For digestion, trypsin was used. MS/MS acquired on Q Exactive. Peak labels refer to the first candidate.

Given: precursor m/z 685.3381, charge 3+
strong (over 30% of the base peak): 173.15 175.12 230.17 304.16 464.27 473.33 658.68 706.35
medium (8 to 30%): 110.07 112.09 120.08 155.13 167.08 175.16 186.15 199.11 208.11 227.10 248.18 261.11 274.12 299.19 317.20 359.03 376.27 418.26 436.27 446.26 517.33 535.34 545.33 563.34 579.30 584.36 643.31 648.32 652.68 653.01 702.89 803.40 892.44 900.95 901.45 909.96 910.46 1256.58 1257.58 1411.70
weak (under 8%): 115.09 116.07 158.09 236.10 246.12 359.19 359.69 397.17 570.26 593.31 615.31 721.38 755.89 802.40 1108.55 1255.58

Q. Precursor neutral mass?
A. The calculation (m/z − 1.00728) × 3 returns 2052.992 Da.

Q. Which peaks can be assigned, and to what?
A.
imm H: 110.07
imm R-NH3: 112.09
imm F: 120.08
y1-NH3: 158.09
y1: 175.12
tag ion: 230.17
y2: 304.16
b1: 397.17
b2-H3PO4: 446.26
b3-H3PO4: 545.33
y4: 570.26
y7++: 593.31
a3: 615.31
b3: 643.31
precursor-H3PO4+++: 652.68
precursor-H3PO4+++ 13C: 653.01
y9++: 706.35
y10++: 755.89
b9-H2O++: 802.40
y9: 1411.70

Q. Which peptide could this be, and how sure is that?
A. (+229.16)-S(+79.97)FVPEEEK(+229.16)HEER
Certainty: 0.99

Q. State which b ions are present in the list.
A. b1 and b3.

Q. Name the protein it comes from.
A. PHD finger protein 14 (PHF14, O94880), residues 835 to 846.